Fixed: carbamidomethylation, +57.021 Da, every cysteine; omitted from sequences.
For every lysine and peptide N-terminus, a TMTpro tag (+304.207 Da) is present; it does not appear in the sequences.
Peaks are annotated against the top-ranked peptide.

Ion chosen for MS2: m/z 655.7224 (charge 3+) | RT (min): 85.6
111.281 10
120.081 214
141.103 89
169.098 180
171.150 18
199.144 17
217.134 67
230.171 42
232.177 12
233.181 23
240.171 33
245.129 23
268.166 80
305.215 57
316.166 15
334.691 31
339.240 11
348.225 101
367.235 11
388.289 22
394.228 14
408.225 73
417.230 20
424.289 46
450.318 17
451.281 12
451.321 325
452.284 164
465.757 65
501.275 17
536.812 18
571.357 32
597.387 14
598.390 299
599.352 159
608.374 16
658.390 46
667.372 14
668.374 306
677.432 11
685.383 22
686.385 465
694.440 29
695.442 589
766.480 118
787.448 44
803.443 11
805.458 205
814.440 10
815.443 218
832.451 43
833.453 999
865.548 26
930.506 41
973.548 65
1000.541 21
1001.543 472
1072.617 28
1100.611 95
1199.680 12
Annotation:
  120.081 immonium F
  141.103 internal PA-28
  169.098 internal PA
  171.150 internal VV-28
  199.144 internal VV
  217.134 internal FP-28
  245.129 internal FP
  268.166 internal PAV
  305.215 intact tag
  316.166 internal FPA
  348.225 y3^2+
  367.235 internal PAVV
  424.289 a1
  451.321 y1
  452.284 b1
  571.357 a2
  598.390 y2
  599.352 b2
  658.390 a3
  668.374 b3-18
  677.432 y3-18
  686.385 b3
  695.442 y3
  766.480 y4
  805.458 a4
  815.443 b4-18
  833.453 b4
  865.548 y5
  930.506 b5
  973.548 a6
  1001.543 b6
  1072.617 a7
  1100.611 b7
  1199.680 b8
Candidate: FFSFPAVVAPFK
Confidence in the match: confident, 99%
Calculated monoisotopic mass: 1964.1421 Da; Explained intensity: 90%; Backbone bonds with an ion: 11 of 11; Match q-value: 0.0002; Source protein: Glycine--tRNA ligase (Gars1, Q9CZD3); Location: 594-605; Species: Mus musculus; Observed mass: 1964.145 Da; Specificity: one end was not made by the enzyme; Order not fixed by the main ion series: none

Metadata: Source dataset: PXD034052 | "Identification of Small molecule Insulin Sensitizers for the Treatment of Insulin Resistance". This sample is of Mus musculus origin. Protein cleavage by trypsin. The instrument was Orbitrap Eclipse, and the fragmentation method was HCD.